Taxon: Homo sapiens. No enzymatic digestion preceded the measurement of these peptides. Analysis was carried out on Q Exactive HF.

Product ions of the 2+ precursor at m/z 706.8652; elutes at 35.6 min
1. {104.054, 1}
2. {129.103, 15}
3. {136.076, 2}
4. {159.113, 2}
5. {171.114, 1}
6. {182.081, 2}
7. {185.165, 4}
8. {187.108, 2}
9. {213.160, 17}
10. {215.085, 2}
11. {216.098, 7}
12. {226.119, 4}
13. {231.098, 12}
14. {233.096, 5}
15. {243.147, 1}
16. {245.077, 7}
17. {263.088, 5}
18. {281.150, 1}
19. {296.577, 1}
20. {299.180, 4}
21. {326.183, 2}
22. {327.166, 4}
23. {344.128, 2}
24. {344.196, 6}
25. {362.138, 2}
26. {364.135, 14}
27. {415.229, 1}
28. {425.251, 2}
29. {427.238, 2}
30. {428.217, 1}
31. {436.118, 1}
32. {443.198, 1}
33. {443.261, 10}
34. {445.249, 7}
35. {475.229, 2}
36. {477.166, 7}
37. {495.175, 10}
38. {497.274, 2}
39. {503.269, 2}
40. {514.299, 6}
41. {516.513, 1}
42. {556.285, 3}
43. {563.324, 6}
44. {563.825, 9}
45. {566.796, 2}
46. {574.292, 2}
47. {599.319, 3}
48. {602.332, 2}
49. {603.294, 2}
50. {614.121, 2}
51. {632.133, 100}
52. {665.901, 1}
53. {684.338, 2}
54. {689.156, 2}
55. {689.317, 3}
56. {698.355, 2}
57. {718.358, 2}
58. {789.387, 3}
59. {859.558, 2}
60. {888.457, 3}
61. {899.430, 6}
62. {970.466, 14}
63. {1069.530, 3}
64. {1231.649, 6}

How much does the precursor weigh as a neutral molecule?
1411.716 Da. Working: subtract the proton mass 1.00728 from the m/z, then multiply by 2.

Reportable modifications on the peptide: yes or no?
Negative.

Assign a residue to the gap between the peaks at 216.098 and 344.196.
The spacing of 128.098 matches lysine (K), whose residue mass is 128.095.

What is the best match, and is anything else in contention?
TNKVASQKGMSVY (prob. 99%)

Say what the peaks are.
104.054 Imm-M, 136.076 Imm-Y, 182.081 y1, 216.098 b2, 281.150 y2, 326.183 b3-18, 327.166 b3-17, 344.196 b3, 415.229 ASQK internal, 425.251 b4-18, 443.261 b4, 497.274 b5-17, 514.299 b5, 566.796 b11^2, 599.319 y11^2, 684.338 y6, 698.355 prec-17^2, 899.430 y8, 970.466 y9, 1069.530 y10, 1231.649 b12